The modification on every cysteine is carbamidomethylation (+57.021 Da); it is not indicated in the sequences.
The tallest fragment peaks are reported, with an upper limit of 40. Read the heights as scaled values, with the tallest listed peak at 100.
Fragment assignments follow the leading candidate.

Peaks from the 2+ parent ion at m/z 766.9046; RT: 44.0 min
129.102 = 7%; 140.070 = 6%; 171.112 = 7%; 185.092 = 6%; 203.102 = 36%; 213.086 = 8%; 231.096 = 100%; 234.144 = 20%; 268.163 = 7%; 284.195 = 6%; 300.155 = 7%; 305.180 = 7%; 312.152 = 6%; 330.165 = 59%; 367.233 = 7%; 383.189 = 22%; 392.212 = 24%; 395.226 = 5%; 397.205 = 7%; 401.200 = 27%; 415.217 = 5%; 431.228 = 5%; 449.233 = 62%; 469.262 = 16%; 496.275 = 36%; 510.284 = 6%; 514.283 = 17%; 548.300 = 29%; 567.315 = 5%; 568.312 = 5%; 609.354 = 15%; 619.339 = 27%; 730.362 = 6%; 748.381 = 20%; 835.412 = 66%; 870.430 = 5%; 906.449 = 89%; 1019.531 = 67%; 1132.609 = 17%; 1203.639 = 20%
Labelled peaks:
y2 +SK: 234.144
y3 +A: 305.180
y4 +S: 392.212
y5 +G: 449.233
y6 +V: 548.300
y7 +A: 619.339
y8 +E: 748.381
y9 +S: 835.412
y10 +A: 906.449
y11 +L: 1019.531
y12 +L: 1132.609
b2 +TE: 231.096
b3 +V: 330.165
b4 +A: 401.200
b5 +L: 514.283
y1-18: 129.102
y5-18: 431.228
y8-18: 730.362
b2-18: 213.086
b3-18: 312.152
b4-18: 383.189
b5-18: 496.275
b6-18: 609.354
a2: 203.102
int VA: 171.112
int VAL: 284.195
int EVA: 300.155
Interpretation: TEVALLASEAVGSASK
Reliability: almost certain, 99%
Precursor error: -9.6 ppm
Backbone bonds with an ion: 13 of 15
From protein: Kinesin-like protein KIF25 (KIF25, Q9UIL4)
Organism: Homo sapiens
Residues the ladder does not order: T1-E2, S15-K16

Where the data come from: Sample from Homo sapiens. Enzymatic digestion was performed using trypsin. Fragmentation technique: HCD.